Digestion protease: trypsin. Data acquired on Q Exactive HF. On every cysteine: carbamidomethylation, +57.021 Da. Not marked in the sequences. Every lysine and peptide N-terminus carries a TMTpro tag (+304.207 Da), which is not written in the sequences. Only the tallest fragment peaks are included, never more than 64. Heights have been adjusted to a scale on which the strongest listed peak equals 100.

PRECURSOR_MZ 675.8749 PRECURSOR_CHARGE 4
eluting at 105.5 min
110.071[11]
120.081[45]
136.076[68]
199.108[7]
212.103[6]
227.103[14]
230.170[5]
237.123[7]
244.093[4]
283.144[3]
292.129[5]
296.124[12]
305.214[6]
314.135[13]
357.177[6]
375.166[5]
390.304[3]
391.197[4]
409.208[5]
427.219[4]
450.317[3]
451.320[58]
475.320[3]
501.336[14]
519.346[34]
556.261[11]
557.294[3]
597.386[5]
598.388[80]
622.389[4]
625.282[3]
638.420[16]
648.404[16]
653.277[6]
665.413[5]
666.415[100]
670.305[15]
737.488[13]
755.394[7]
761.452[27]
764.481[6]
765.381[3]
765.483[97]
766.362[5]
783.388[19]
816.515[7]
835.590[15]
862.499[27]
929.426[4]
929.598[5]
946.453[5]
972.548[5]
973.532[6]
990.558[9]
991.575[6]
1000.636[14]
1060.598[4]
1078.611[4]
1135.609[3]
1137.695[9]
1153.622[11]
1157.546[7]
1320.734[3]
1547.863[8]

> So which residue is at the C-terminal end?
Lysine, K.

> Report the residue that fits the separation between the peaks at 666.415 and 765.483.
The difference is 99.068, which corresponds to valine (V), residue mass 99.068.

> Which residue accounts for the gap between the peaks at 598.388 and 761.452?
Spacing 163.064 -> tyrosine (Y), residue mass 163.063.

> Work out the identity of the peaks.
451.320 = y1; 598.388 = y2; 761.452 = y3; 862.499 = y4; 990.558 = y5; 1153.622 = y6; 755.394 = y9++; 519.346 = b2; 666.415 = b3; 765.483 = b4; 991.575 = b6; 1078.611 = b7; 1320.734 = b9; 1547.863 = b11; 972.548 = y5-H2O; 973.532 = y5-NH3; 1135.609 = y6-H2O; 501.336 = b2-H2O; 648.404 = b3-H2O; 1060.598 = b7-H2O; 390.304 = a1; 638.420 = a3; 737.488 = a4; 199.108 = internal-PE-CO; 227.103 = internal-PE; 244.093 = internal-EN; 292.129 = internal-YQ; 296.124 = internal-PES-H2O; 314.135 = internal-PES; 357.177 = internal-LEN; 391.197 = internal-NLY; 427.219 = internal-PESL; 556.261 = internal-PESLE; 670.305 = internal-PESLEN; 120.081 = imm. F; 136.076 = imm. Y; 305.214 = cleaved tag

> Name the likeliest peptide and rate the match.
1) LTFVPESLENLYQTYFK, 0.99

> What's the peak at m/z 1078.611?
The peak at m/z 1078.611 belongs to b7, i.e. the first 7 residues (LTFVPES), charge 1+.